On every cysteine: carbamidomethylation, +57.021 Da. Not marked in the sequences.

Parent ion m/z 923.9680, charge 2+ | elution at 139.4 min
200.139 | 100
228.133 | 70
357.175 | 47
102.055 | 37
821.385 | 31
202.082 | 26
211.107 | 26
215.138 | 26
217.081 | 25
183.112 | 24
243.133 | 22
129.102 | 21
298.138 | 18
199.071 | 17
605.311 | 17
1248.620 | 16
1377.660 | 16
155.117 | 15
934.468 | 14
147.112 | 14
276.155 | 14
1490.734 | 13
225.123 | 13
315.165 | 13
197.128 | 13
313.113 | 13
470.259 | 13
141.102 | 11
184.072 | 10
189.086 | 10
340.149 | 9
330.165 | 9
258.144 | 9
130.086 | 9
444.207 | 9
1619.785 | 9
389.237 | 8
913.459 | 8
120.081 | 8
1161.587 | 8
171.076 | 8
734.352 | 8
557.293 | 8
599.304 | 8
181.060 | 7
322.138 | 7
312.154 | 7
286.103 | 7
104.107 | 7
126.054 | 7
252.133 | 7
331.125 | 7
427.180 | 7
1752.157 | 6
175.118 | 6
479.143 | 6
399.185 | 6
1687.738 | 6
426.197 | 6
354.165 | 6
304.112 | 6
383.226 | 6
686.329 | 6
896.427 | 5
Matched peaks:
- 147.112: y1+ +K
- 276.155: y2+ +E
- 389.237: y3+ +L
- 605.311: y5+ +SE
- 734.352: y6+ +E
- 821.385: y7+ +S
- 934.468: y8+ +I
- 1161.587: y10+ +NL
- 1248.620: y11+ +S
- 1377.660: y12+ +E
- 1619.785: y14+ +EL
- 228.133: b2+ +NL
- 357.175: b3+ +E
- 470.259: b4+ +L
- 599.304: b5+ +E
- 686.329: b6+ +S
- 913.459: b8+ +NL
- 129.102: y1-H2O+
- 130.086: y1-NH3+
- 258.144: y2-H2O+
- 211.107: b2-NH3+
- 340.149: b3-NH3+
- 896.427: b8-NH3+
- 200.139: a2+
- 184.072: int(SN-H2O)
- 189.086: int(ES-CO)
- 199.071: int(ES-H2O)
- 202.082: int(SN)
- 215.138: int(LE-CO)
- 217.081: int(ES)
- 225.123: int(LE-H2O)
- 243.133: int(LE)
- 286.103: int(SES-H2O)
- 304.112: int(SES)
- 312.154: int(LES-H2O)
- 313.113: int(ESN-H2O)
- 315.165: int(SNL)
- 330.165: int(LES)
- 331.125: int(ESN)
- 444.207: int(LESN)
- 102.055: imm(E)
Proposed peptide: NLELESNLISESELEK [0.99]
Modified residues: none
Calculated monoisotopic mass: 1845.9208 Da
Backbone bonds with an ion: 12 of 15
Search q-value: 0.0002
Protein: non-specific serine/threonine protein kinase (bma-unc-22, A0A0K0JSP5)
Protein's organism: Brugia malayi
Observed mass: 1845.921 Da

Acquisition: Species: Brugia malayi. Worm lysis in SDS/DTT, FASP trypsin digestion, optional Fbs1-GYR N-glycopeptide enrichment, PNGase F deglycosylation in 18O water; nanoLC C18 (Aurora 25 cm) 180 min gradient, Q Exactive, top-10 stepped-energy HCD, technical triplicates. Conditions of this sample: material: whole worms; time: adult male; treatment: PNGase F deglycosylation in 18O water; extract: total tryptic peptides (no enrichment). Proteolysis was carried out with trypsin. The data come from Q Exactive.